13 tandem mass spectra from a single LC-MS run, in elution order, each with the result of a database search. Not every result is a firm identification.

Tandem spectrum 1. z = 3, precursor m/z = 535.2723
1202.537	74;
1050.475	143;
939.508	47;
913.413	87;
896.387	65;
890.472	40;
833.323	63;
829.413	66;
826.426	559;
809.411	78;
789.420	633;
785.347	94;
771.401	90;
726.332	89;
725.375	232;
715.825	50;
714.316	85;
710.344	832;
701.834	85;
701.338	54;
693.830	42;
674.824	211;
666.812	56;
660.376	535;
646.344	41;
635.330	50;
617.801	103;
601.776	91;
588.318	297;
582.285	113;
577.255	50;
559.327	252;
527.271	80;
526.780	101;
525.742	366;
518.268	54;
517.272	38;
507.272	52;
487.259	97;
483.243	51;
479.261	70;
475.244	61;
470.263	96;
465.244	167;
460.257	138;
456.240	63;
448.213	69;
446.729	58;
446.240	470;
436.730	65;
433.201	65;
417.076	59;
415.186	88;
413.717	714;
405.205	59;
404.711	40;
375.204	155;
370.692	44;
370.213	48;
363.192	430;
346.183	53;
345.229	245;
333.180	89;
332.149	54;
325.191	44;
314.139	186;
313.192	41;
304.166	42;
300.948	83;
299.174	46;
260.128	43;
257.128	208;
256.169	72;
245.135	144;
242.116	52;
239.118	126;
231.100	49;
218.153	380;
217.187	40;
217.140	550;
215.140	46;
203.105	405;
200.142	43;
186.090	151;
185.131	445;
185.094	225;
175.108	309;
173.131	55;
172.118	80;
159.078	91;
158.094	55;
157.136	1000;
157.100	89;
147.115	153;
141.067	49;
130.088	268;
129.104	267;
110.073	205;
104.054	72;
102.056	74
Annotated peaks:
| m/z | ion |
|---|---|
| 147.115 | y1 +K |
| 218.153 | y2 +A |
| 333.180 | y3 +D |
| 448.213 | y4 +D |
| 577.255 | y5 +E |
| 714.316 | y6 +H |
| 785.347 | y7 +A |
| 913.413 | y8 +Q |
| 1050.475 | y9 +H |
| 525.742 | y9++ |
| 582.285 | y10++ +I |
| 617.801 | y11++ +A |
| 674.824 | y12++ +N |
| 710.344 | y13++ +A |
| 185.131 | b2 +AL |
| 256.169 | b3 +A |
| 370.213 | b4 +N |
| 693.830 | b13++ |
| 129.104 | y1-H2O |
| 130.088 | y1-NH3 |
| 200.142 | y2-H2O |
| 896.387 | y8-NH3 |
| 701.338 | y13-H2O++ |
| 701.834 | y13-NH3++ |
| 157.136 | a2 |
| 257.128 | internal ANA |
| 299.174 | internal LAN |
| 102.056 | imm E |
| 110.073 | imm H |
Sequence: ALANAIHQAHEDDAK
Reliability: confident, 99%
Mass error: +12.5 ppm | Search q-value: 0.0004

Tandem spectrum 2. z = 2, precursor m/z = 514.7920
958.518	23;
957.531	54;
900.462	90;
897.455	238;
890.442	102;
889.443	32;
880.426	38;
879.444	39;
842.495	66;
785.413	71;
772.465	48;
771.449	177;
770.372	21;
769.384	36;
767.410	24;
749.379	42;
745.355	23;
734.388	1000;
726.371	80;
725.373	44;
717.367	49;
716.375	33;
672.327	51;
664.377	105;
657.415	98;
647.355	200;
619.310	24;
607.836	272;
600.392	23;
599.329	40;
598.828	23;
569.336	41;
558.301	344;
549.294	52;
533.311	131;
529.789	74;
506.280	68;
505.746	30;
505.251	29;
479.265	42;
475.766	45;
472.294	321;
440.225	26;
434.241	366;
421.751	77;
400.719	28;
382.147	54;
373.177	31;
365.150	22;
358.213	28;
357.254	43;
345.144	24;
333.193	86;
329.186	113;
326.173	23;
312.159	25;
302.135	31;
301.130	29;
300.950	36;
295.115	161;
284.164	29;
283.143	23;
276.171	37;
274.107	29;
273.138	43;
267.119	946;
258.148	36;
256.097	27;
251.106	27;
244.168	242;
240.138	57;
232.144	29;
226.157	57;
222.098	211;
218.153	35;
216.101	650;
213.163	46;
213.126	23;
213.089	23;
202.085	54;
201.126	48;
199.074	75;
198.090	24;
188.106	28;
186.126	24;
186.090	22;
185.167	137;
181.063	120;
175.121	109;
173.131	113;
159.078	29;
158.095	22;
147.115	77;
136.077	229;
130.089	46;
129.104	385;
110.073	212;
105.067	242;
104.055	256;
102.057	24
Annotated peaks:
| m/z | ion |
|---|---|
| 147.115 | y1 +K |
| 244.168 | y2 +P |
| 357.254 | y3 +I |
| 569.336 | y5 +PD |
| 258.148 | b2 +KE |
| 672.327 | b6 |
| 785.413 | b7 +I |
| 129.104 | y1-H2O |
| 130.089 | y1-NH3 |
| 226.157 | y2-H2O |
| 240.138 | b2-H2O |
| 767.410 | b7-H2O |
| 506.280 | precursor-NH3++ |
| 102.057 | imm E |
Sequence: KETTPDIPK
Reliability: probable, 85%
Mass error: +14.1 ppm | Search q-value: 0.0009 | Protein match: DNA-directed RNA polymerase subunit beta' (rpoC, A0A9Q3SUC4) | Protein positions: 1202-1210

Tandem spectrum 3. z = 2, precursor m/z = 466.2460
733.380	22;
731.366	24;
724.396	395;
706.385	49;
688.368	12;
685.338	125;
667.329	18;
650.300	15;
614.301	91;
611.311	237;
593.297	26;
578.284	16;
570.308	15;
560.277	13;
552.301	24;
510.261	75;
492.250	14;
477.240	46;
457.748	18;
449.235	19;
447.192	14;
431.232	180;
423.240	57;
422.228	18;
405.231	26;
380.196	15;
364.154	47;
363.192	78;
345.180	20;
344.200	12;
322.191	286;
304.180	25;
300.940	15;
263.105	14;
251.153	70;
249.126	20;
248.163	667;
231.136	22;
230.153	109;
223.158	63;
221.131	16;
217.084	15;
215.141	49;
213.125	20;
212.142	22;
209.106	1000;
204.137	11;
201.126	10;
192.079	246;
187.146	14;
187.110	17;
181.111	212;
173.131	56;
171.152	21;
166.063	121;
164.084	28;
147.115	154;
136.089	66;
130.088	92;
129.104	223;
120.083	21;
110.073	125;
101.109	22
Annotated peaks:
| m/z | ion |
|---|---|
| 147.115 | y1 +K |
| 248.163 | y2 +T |
| 614.301 | y5 +NDH |
| 431.232 | b4 |
| 129.104 | y1-H2O |
| 130.088 | y1-NH3 |
| 230.153 | y2-H2O |
| 231.136 | y2-NH3 |
| 101.109 | a1 |
| 110.073 | imm H |
Sequence: KSTNDHTK with an M+1 precursor
Reliability: possible, 50%

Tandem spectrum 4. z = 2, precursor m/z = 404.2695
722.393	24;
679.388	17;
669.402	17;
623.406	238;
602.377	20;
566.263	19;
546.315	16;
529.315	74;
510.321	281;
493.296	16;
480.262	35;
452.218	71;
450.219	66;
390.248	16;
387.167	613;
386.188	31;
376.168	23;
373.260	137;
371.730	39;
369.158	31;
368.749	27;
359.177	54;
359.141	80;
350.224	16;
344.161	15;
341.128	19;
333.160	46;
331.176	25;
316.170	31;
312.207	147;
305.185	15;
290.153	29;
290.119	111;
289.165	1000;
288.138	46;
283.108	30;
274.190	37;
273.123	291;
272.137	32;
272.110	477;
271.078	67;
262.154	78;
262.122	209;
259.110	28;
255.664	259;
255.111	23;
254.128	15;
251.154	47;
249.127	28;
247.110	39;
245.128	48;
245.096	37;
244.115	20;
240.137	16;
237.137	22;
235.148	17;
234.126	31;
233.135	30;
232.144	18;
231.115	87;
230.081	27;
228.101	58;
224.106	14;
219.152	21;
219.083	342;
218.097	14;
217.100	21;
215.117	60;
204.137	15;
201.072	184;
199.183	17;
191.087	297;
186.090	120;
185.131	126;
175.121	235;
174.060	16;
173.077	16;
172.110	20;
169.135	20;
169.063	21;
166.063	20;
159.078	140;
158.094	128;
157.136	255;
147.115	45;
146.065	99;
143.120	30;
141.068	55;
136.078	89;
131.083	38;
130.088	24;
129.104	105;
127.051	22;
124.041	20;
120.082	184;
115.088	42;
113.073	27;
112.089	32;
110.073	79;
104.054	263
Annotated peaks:
| m/z | ion |
|---|---|
| 175.121 | y1 +R |
| 274.190 | y2 +V |
| 373.260 | y3 +V |
| 510.321 | y4 +H |
| 255.664 | y4++ |
| 623.406 | y5 +I |
| 312.207 | y5++ |
| 368.749 | y6++ +I |
| 185.131 | b2 +AI |
| 158.094 | y1-NH3 |
| 493.296 | y4-NH3 |
| 157.136 | a2 |
| 350.224 | internal IHV |
| 110.073 | imm H |
| 112.089 | imm R-NH3 |
Sequence: AIIHVVR
Reliability: confident, 99%
Mass error: +14.6 ppm | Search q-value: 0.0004

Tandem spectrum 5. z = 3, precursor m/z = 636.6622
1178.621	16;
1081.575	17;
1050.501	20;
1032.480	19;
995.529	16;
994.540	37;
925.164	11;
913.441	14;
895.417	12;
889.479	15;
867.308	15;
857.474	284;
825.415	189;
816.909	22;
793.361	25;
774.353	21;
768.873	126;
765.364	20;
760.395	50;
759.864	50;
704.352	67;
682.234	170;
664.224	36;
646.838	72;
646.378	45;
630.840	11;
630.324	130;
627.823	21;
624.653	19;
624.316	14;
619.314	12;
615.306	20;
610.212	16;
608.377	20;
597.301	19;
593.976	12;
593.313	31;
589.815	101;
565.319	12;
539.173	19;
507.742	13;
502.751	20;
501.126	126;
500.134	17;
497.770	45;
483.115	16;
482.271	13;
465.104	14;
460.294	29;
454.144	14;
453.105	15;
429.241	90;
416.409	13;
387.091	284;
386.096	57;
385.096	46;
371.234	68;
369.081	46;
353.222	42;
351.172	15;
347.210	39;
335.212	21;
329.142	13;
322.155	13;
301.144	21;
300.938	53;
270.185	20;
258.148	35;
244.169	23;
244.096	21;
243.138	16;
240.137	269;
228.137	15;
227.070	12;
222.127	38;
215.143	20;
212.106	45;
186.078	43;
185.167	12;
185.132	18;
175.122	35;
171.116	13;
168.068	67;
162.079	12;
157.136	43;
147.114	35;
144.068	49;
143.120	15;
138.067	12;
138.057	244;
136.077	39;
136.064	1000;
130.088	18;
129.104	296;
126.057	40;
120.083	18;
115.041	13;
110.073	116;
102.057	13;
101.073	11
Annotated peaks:
| m/z | ion |
|---|---|
| 175.122 | y1 +R |
| 347.210 | y3 +AT |
| 460.294 | y4 +L |
| 646.378 | y5 +W |
| 857.474 | y7 +PN |
| 429.241 | y7++ |
| 994.540 | y8 +H |
| 497.770 | y8++ |
| 1081.575 | y9 +S |
| 1178.621 | y10 +P |
| 589.815 | y10++ |
| 646.838 | y11++ +N |
| 704.352 | y12++ +D |
| 768.873 | y13++ +E |
| 825.415 | y14++ +I |
| 593.313 | y15+++ +K |
| 258.148 | b2 +EK |
| 371.234 | b3 +I |
| 615.306 | b5 +ED |
| 913.441 | b8 +NPS |
| 1050.501 | b9 +H |
| 759.864 | y13-H2O++ |
| 816.909 | y14-NH3++ |
| 240.137 | b2-H2O |
| 353.222 | b3-H2O |
| 482.271 | b4-H2O |
| 597.301 | b5-H2O |
| 1032.480 | b9-H2O |
| 102.057 | a1 |
| 630.324 | precursor-H2O+++ |
| 322.155 | internal PSH |
| 110.073 | imm H |
Sequence: EKIEDNPSHPNWLATR with an M+1 precursor
Reliability: confident, 99%
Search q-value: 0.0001 | Protein match: Transcriptional regulatory protein WalR (KII88_08455, A0AB35G179) | Protein positions: 208-223

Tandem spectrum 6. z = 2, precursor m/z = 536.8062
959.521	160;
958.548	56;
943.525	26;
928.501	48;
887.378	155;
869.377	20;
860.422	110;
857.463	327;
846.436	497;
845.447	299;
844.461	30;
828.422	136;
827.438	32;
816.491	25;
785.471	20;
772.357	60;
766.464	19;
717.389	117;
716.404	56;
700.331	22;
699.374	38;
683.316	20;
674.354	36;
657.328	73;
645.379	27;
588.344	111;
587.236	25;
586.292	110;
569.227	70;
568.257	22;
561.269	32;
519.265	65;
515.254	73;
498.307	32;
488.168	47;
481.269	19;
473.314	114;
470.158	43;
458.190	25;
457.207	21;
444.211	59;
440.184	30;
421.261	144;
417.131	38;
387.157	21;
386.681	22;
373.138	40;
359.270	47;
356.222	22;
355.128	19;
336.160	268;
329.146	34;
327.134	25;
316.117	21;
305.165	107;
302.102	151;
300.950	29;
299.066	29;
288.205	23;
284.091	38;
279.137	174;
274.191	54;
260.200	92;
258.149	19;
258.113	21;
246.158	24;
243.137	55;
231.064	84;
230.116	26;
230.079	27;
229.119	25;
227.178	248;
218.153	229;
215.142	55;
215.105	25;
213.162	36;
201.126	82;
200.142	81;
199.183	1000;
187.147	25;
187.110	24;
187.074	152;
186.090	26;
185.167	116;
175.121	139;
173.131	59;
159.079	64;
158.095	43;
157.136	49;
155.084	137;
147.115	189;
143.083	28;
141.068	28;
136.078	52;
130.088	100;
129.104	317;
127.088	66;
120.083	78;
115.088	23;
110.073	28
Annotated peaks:
| m/z | ion |
|---|---|
| 147.115 | y1 +K |
| 260.200 | y2 +L |
| 359.270 | y3 +V |
| 473.314 | y4 +N |
| 588.344 | y5 +N(deam) |
| 717.389 | y6 +E |
| 846.436 | y7 +E |
| 959.521 | y8 +I |
| 227.178 | b2 +II |
| 356.222 | b3 +E |
| 129.104 | y1-H2O |
| 130.088 | y1-NH3 |
| 699.374 | y6-H2O |
| 828.422 | y7-H2O |
| 199.183 | a2 |
| 488.168 | internal EEN(deam)N |
Sequence: IIEEN(deam)NVLK
Reliability: probable, 95%
Mass error: +15.5 ppm | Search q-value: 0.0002

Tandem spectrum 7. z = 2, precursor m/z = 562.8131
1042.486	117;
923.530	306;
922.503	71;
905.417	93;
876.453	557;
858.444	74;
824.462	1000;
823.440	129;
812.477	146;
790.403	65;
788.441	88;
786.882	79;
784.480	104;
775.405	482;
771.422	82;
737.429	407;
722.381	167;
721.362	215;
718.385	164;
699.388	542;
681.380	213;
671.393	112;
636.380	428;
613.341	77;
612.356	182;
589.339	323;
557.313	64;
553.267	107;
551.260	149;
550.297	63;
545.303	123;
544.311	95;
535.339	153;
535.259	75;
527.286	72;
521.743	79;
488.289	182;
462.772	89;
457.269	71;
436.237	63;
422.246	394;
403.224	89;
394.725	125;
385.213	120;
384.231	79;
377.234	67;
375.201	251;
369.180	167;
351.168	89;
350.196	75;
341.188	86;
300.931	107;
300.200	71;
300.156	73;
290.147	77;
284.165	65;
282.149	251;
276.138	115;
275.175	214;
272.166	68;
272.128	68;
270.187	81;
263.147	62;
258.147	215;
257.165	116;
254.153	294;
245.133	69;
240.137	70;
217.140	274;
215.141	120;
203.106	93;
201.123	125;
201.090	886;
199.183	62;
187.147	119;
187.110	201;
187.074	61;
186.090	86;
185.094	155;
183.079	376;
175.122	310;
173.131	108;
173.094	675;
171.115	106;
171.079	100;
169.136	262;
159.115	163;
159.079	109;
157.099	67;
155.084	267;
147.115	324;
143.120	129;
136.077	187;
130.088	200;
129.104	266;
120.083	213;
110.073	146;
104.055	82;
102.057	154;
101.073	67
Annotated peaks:
| m/z | ion |
|---|---|
| 147.115 | y1 +K |
| 275.175 | y2 +Q |
| 422.246 | y3 +F |
| 636.380 | y5 +TL |
| 737.429 | y6 +T |
| 824.462 | y7 +S |
| 923.530 | y8 +V |
| 201.090 | b2 +EA |
| 300.156 | b3 +V |
| 129.104 | y1-H2O |
| 130.088 | y1-NH3 |
| 257.165 | y2-H2O |
| 258.147 | y2-NH3 |
| 183.079 | b2-H2O |
| 282.149 | b3-H2O |
| 369.180 | b4-H2O |
| 102.057 | a1 |
| 173.094 | a2 |
| 272.166 | a3 |
| 403.224 | internal STTL |
| 101.073 | imm Q |
| 120.083 | imm F |
Sequence: EAVSTTLFQK with an M+1 precursor
Reliability: confident, 99%
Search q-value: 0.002

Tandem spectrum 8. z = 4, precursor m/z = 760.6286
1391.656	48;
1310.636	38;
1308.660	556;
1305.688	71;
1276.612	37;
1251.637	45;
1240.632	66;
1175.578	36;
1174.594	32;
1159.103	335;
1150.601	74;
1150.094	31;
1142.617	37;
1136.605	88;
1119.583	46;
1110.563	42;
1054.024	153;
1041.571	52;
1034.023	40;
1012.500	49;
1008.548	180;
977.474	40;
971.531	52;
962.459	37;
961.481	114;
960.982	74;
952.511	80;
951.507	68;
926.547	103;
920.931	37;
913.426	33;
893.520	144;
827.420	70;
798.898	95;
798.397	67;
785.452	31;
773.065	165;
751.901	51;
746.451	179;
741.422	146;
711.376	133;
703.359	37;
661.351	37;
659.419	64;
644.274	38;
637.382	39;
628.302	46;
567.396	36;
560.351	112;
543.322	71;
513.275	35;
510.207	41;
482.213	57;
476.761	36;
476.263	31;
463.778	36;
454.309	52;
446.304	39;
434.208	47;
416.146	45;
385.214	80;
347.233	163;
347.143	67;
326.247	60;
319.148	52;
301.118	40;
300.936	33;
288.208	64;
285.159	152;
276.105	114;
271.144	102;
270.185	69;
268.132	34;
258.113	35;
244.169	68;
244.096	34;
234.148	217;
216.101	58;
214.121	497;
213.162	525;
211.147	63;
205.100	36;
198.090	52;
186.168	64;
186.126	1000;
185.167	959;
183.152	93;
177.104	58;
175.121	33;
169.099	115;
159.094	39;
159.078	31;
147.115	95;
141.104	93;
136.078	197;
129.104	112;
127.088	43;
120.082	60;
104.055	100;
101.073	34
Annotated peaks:
| m/z | ion |
|---|---|
| 147.115 | y1 +K |
| 543.322 | y5 |
| 741.422 | y7 +PT |
| 926.547 | y9 +GK |
| 463.778 | y9++ |
| 1041.571 | y10 +N(deam) |
| 1142.617 | y11 +T |
| 1305.688 | y12 +Y |
| 960.982 | y17++ |
| 1054.024 | y18++ +W |
| 1110.563 | y19++ +I |
| 1159.103 | y20++ +P |
| 773.065 | y20+++ |
| 1240.632 | y21++ +Y |
| 827.420 | y21+++ |
| 214.121 | b2 +NV |
| 285.159 | b3 +A |
| 129.104 | y1-H2O |
| 1150.094 | y20-H2O++ |
| 268.132 | b3-NH3 |
| 186.126 | a2 |
| 198.090 | internal ASG-H2O |
| 216.101 | internal ASG |
| 276.105 | internal SGM |
| 347.143 | internal ASGM |
| 104.055 | imm M |
| 136.078 | imm Y |
| 159.094 | imm W |
| 961.481 | y17++ 13C |
| 1150.601 | y20-H2O++ 13C |
Sequence: NVASGMYPIWSYEHVYTN(deam)GKPTPEVAK
Reliability: confident, 99%
Mass error: +12.1 ppm | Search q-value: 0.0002 | Protein match: Phosphate-binding protein (KIJ12_09015, A0A9Q3T099) | Protein positions: 228-254

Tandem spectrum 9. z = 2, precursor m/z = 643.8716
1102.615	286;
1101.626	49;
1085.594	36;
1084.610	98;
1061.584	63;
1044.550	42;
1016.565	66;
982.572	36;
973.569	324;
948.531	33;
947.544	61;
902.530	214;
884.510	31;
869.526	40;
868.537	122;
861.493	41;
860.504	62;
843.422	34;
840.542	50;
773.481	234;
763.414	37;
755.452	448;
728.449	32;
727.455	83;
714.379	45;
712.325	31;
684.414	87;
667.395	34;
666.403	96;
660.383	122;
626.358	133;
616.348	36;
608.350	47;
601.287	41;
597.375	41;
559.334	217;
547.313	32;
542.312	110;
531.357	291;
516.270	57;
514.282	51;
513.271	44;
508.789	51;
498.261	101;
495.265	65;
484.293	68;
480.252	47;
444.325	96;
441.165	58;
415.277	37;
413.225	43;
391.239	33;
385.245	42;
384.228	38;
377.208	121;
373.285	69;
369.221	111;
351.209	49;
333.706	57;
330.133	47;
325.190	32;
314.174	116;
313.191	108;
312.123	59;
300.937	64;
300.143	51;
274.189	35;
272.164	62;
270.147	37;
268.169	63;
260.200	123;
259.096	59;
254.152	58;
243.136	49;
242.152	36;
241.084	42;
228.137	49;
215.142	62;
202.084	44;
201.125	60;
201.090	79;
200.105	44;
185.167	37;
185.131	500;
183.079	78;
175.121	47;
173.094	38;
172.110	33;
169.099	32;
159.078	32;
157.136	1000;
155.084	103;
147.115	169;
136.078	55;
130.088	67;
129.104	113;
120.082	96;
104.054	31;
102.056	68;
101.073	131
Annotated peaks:
| m/z | ion |
|---|---|
| 147.115 | y1 +K |
| 260.200 | y2 +I |
| 373.285 | y3 +L |
| 444.325 | y4 +A |
| 531.357 | y5 +S |
| 773.481 | y7 +EI |
| 902.530 | y8 +E |
| 973.569 | y9 +A |
| 1102.615 | y10 +Q(deam) |
| 608.350 | y11++ +I |
| 185.131 | b2 +AI |
| 314.174 | b3 +Q(deam) |
| 843.422 | b8 |
| 129.104 | y1-H2O |
| 130.088 | y1-NH3 |
| 1084.610 | y10-H2O |
| 1085.594 | y10-NH3 |
| 157.136 | a2 |
| 159.078 | internal SA |
| 173.094 | internal Q(deam)A-CO |
| 201.090 | internal Q(deam)A |
| 201.125 | internal IS |
| 215.142 | internal IQ(deam)-CO |
| 241.084 | internal EE-H2O |
| 243.136 | internal IQ(deam) |
| 254.152 | internal ISA-H2O |
| 259.096 | internal EE |
| 272.164 | internal ISA |
| 312.123 | internal Q(deam)AE-H2O |
| 330.133 | internal Q(deam)AE |
| 102.056 | imm E |
Sequence: AIQ(deam)AEEISALIK
Reliability: probable, 90%
Other possibilities: AIQAEEISALIK with an M+1 precursor - unlikely, 5%
Mass error: +12.2 ppm | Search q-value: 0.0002

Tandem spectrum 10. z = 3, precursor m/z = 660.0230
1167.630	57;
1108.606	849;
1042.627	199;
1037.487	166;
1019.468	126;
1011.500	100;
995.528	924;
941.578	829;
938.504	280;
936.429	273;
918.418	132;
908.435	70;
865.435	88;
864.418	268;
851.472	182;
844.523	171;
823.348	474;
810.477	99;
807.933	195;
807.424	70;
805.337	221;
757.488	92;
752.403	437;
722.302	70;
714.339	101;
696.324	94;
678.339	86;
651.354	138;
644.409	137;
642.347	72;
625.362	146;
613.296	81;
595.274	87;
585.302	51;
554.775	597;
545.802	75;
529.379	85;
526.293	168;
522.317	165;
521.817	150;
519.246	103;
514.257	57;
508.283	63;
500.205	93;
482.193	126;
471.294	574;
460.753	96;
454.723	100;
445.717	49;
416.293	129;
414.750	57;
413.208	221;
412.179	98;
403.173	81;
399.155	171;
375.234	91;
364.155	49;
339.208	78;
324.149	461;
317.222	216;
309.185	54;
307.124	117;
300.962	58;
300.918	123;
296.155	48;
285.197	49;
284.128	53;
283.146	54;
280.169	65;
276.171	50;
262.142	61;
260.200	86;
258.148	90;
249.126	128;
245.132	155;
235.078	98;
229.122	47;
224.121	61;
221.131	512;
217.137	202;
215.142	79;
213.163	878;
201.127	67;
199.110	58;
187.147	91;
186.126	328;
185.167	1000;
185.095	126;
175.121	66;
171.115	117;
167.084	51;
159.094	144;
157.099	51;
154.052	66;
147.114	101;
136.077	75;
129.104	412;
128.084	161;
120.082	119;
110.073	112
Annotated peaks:
| m/z | ion |
|---|---|
| 260.200 | y2 +KL |
| 317.222 | y3 +G |
| 416.293 | y4 +V |
| 529.379 | y5 +L |
| 644.409 | y6 +D |
| 757.488 | y7 +L |
| 844.523 | y8 +S |
| 941.578 | y9 +P |
| 471.294 | y9++ |
| 1042.627 | y10 +T |
| 521.817 | y10++ |
| 324.149 | b2 +WH |
| 722.302 | b6 |
| 823.348 | b7 +T |
| 412.179 | b7++ |
| 936.429 | b8 +I |
| 1037.487 | b9 +T |
| 519.246 | b9++ |
| 805.337 | b7-H2O |
| 403.173 | b7-H2O++ |
| 918.418 | b8-H2O |
| 1019.468 | b9-H2O |
| 296.155 | a2 |
| 908.435 | a8 |
| 284.128 | internal PGE |
| 285.197 | internal VGK |
| 399.155 | internal PGED |
| 413.208 | internal PSLD |
| 500.205 | internal PGEDT |
| 526.293 | internal PSLDL |
| 625.362 | internal PSLDLV |
| 110.073 | imm H |
| 159.094 | imm W |
| 522.317 | y10++ 13C |
Sequence: WHPGEDTITPSLDLVGKL
Reliability: confident, 99%
Mass error: +13.3 ppm | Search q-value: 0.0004 | Protein match: Alkyl hydroperoxide reductase C (C122C_1995, A0A9Q3SWQ0) | Protein positions: 172-189

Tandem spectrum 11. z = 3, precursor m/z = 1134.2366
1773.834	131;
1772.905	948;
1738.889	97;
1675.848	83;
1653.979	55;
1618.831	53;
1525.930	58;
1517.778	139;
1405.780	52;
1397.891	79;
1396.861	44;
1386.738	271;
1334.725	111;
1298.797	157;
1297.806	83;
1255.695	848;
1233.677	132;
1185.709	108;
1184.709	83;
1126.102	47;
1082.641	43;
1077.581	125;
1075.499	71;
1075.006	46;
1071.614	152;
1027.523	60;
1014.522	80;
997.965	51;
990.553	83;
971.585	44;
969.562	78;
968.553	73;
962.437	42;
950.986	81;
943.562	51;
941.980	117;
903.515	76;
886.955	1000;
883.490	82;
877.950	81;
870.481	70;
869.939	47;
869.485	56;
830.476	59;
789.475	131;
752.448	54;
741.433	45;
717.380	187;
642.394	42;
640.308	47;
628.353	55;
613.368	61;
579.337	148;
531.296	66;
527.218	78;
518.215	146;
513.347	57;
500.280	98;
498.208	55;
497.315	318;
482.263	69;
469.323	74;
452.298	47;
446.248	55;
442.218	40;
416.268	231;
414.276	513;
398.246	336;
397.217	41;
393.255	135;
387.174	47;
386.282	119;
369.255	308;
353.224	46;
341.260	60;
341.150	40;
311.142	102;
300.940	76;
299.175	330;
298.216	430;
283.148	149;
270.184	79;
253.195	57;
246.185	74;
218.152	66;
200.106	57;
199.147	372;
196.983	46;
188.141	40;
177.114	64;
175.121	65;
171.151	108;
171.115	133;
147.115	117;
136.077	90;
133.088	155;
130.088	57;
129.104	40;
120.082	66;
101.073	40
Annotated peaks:
| m/z | ion |
|---|---|
| 147.115 | y1 +K |
| 246.185 | y2 +V |
| 393.255 | y3 +F |
| 579.337 | y4 +W |
| 789.475 | y6 +PI |
| 903.515 | y7 +N |
| 990.553 | y8 +S |
| 1077.581 | y9 +S |
| 1233.677 | y11 +VG |
| 1334.725 | y12 +T |
| 311.142 | b2 +YF |
| 527.218 | b4 +TD |
| 640.308 | b5 +I |
| 962.437 | b18++ |
| 997.965 | b19++ +A |
| 129.104 | y1-H2O |
| 130.088 | y1-NH3 |
| 1075.006 | b21-H2O++ |
| 283.148 | a2 |
| 120.082 | imm F |
| 136.077 | imm Y |
| 1075.499 | b21-H2O++ 13C |
Sequence: YFTDIEETISHGSASGLDAATVGSSNPIWFVK with an M+1 precursor
Reliability: probable, 90%
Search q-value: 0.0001 | Protein match: Mevalonate kinase (mvk, A0A9Q3SWJ4) | Protein positions: 132-163

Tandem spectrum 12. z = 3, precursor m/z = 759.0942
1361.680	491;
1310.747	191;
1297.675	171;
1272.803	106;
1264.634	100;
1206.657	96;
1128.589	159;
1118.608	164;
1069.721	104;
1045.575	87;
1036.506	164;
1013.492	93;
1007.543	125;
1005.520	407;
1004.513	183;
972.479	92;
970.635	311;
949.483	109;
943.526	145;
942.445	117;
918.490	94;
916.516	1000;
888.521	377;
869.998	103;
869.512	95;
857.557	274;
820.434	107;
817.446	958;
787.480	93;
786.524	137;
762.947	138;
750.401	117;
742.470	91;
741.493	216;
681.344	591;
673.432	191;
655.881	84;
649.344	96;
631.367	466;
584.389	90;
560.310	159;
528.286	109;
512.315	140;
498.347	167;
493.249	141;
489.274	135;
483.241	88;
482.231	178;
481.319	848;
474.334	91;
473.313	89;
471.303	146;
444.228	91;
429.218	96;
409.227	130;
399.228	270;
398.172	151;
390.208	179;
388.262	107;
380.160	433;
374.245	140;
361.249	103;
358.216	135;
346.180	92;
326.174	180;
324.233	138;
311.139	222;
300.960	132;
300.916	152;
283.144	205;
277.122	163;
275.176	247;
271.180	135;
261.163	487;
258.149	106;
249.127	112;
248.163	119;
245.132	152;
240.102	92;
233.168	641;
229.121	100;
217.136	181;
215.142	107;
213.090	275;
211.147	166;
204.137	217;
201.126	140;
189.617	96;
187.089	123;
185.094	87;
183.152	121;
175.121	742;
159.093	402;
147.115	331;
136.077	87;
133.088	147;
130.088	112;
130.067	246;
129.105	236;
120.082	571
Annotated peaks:
| m/z | ion |
|---|---|
| 147.115 | y1 +K |
| 248.163 | y2 +T |
| 361.249 | y3 +L |
| 474.334 | y4 +L |
| 1310.747 | y11 |
| 655.881 | y11++ |
| 762.947 | y13++ +TI |
| 869.512 | y16++ +GGV |
| 261.163 | b2 +IF |
| 390.208 | b3 +E |
| 750.401 | b7 |
| 129.105 | y1-H2O |
| 130.088 | y1-NH3 |
| 233.168 | a2 |
| 120.082 | imm F |
Sequence: IFEFGGVTIDETQLHILLTK with an M+1 precursor
Reliability: probable, 90%
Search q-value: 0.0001 | Protein match: DUF1456 family protein (C122C_0519, A0A9Q3XU40) | Protein positions: 24-43

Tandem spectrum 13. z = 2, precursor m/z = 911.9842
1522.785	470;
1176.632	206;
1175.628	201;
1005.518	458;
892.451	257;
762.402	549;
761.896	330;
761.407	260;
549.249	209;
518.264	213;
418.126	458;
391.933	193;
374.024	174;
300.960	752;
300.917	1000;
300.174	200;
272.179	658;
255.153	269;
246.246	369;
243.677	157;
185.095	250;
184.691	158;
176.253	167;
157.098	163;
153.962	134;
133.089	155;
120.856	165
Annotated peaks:
| m/z | ion |
|---|---|
| 549.249 | y5 |
| 761.407 | y7 +IV |
| 892.451 | y8 +M |
| 1005.518 | y9 +I |
| 1175.628 | y11 +GI |
| 1522.785 | y14 +PSY |
| 761.896 | y14++ |
| 300.174 | b2 +WL |
| 272.179 | a2 |
| 518.264 | internal PSYGI |
| 762.402 | y14++ 13C |
| 1176.632 | y11 13C |
Sequence: WLPSYGIIMIVGEGMR with an M+1 precursor
Reliability: possible, 60%
Other possibilities: WIPSYGIIMIVGEGMR with an M+1 precursor - unlikely, 25%

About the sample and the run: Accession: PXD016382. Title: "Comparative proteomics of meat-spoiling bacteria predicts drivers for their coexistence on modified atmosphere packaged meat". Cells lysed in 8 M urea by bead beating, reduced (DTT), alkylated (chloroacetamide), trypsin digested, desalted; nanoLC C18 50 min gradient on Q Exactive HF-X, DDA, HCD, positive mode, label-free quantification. Recorded for this sample: material: bacterial cells; medium: meat simulation medium; time: exponential growth phase. Digestion of the proteins employed trypsin. The peptide ions were fragmented by HCD; the mass spectrometer was Q Exactive HF-X.